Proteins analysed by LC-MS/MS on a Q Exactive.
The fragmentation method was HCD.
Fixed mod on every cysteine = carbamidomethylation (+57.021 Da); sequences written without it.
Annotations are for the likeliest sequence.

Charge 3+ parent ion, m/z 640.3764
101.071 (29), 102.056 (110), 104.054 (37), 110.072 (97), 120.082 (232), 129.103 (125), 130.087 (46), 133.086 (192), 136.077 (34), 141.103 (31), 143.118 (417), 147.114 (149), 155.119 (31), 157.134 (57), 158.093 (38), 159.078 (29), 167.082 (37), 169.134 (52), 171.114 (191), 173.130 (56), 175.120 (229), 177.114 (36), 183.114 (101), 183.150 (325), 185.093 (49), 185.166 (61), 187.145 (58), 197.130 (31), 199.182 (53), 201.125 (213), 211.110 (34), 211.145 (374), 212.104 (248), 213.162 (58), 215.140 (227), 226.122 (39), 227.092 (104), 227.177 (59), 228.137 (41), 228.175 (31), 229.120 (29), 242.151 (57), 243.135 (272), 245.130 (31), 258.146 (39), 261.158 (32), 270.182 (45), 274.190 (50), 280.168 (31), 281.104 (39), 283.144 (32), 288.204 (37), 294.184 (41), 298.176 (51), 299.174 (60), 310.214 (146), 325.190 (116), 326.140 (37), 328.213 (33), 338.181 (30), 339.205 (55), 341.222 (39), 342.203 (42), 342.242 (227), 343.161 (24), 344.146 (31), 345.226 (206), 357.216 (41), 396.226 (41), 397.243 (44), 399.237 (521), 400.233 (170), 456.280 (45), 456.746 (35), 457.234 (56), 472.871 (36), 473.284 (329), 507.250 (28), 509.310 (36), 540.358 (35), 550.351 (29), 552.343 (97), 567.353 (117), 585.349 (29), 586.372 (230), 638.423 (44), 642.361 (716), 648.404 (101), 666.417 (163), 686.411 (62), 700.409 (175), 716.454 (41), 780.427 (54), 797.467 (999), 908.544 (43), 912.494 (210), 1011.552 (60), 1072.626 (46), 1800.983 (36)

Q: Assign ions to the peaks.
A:
y7+: 797.467
y7++: 399.237
y4+: 473.284
y5+: 586.372
y1+: 175.120
y8+: 912.494
y3+: 345.226
y6+: 700.409
b6+: 666.417
internal-PLV: 310.214
a1+: 129.103
b5+: 567.353
internal-PNI: 325.190
imm E: 102.056
b6-H2O+: 648.404
internal-PLVLE: 552.343
internal-QAV: 299.174
y9+: 1011.552
internal-LEVD: 457.234
b3-H2O+: 339.205
y7-NH3+: 780.427
internal-LSP: 298.176
y2+: 274.190
b2+: 270.182
internal-SPLV: 397.243
a6+: 638.423
b8+: 908.544
internal-VLE: 342.203
b3+: 357.216
y1-NH3+: 158.093
y8++: 456.746
internal-EVD: 344.146
internal-LSP-H2O: 280.168
imm Q: 101.071

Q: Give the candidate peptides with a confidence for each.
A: (carb)-LLSPLVLEVDPNIQAVR
Reliability: 99%

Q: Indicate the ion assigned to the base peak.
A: The ion y7+ gives the peak at m/z 797.467; it corresponds to the last 7 residues (PNIQAVR), charge 1+.

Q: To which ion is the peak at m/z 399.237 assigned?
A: The identity of the m/z 399.237 peak is y7++: the last 7 residues (PNIQAVR), charge 2+.

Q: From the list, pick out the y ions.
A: y1, y2, y3, y4, y5, y6, y7, y8 and y9.